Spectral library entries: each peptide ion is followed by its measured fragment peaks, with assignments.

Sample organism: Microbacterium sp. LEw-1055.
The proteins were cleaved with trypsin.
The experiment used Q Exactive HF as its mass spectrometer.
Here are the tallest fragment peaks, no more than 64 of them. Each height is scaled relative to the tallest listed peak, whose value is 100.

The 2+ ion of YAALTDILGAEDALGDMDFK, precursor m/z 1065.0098
147.113 13 y1
157.133 15 int AL-CO
185.128 17 int AL
207.113 32 a2
213.029 5
215.139 6 int LT
229.117 4 int DI
235.108 100 b2
256.165 5 int AAL
261.122 6
286.175 5 int ALT
294.181 40 y2
303.170 4
306.145 88 b3
307.905 4
312.155 7 int LTD-H2O
330.165 21 int LTD
374.207 5
383.194 6
389.184 5
391.232 13 a4
401.201 13 int ALTD
409.207 17 y3
419.124 5 int GDMD
419.229 13 b4
443.247 4 int LTDI
472.243 4
514.286 5
540.249 26 y4
557.256 4
566.190 5
617.290 12 b6-H2O
635.299 20 b6
655.276 5 y5
712.292 34 y6
748.382 4 b7
825.378 17 y7
896.416 16 y8
1011.426 8 y9
1088.461 4
1140.473 7 y10
1211.528 13 y11
1268.551 42 y12
1381.640 28 y13
1382.616 17
1710.760 5 y16
Confidence: 0.99

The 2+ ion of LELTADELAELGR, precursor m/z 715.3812
173.091 5 int TA
175.119 22 y1
187.144 5
197.129 9
215.139 82 a2
232.140 10 y2
243.134 100 b2
345.223 20 y3
356.218 6 b3
545.305 20 y5
658.382 18 y6
787.427 22 y7
902.455 29 y8
973.498 36 y9
1074.543 39 y10
1187.614 17 y11
Confidence: 0.99

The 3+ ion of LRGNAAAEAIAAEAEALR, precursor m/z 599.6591
143.082 17 int AA
157.134 18
173.092 24 int AE-CO
175.120 79 y1
201.087 63 int AE
235.107 70
263.102 13
272.123 22 int AAE
288.204 13 y2
359.240 26 y3
559.321 57 y5
583.329 23 b6
654.369 56 b7
688.365 60 y6
689.357 14
759.395 87 y7
783.412 81 b8
826.452 18 a9
830.437 96 y8
854.453 100 b9
943.521 21 y9
Confidence: 0.99